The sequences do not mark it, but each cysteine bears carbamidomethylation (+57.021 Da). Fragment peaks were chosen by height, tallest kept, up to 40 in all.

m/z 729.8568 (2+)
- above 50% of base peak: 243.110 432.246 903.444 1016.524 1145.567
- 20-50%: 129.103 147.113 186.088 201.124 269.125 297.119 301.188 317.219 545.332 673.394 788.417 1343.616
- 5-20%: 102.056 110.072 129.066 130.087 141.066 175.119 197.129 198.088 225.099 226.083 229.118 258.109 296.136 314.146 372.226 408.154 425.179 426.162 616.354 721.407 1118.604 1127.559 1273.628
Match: ANGAEIDDGAIN[Deamidated]GIK
Posterior probability: 0.98
PTMs: deamidation on N12; Calculated monoisotopic mass: 1457.6998 Da; Precursor mass error: -0.5 ppm; Neutral mass: 1457.699 Da; Order not shown by the fragments: A1-N2, G9-A10, G13-I14
Annotated peaks:
Imm-E: 102.06
int(GA): 129.07
y1-18: 129.10
y1-17: 130.09
y1: 147.11
b2: 186.09
int(ID-28): 201.12
b3-18: 225.10
b3-17: 226.08
int(ID): 229.12
b3: 243.11
int(GAE): 258.11
b4-18: 296.14
b4-17: 297.12
b4: 314.15
y3: 317.22
b5-18: 425.18
b5-17: 426.16
y4: 432.25
y5: 545.33
y7: 673.39
y8: 788.42
y9: 903.44
y10: 1016.52
y11-18: 1127.56
y11: 1145.57
y13: 1273.63

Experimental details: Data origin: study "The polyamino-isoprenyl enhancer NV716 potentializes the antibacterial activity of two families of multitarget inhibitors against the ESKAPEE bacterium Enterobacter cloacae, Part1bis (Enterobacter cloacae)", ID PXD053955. The specimen is from Enterobacter cloacae. Conditions of this sample: strain: ATCC 23355; material: cell lysate; extract: streptavidin enrichment of click-labelled proteins. The sample was digested using trypsin. Mass spectrometer used: Q Exactive Plus. Multiply charged fragments may be listed at their singly charged m/z, since the data were charge-deconvoluted.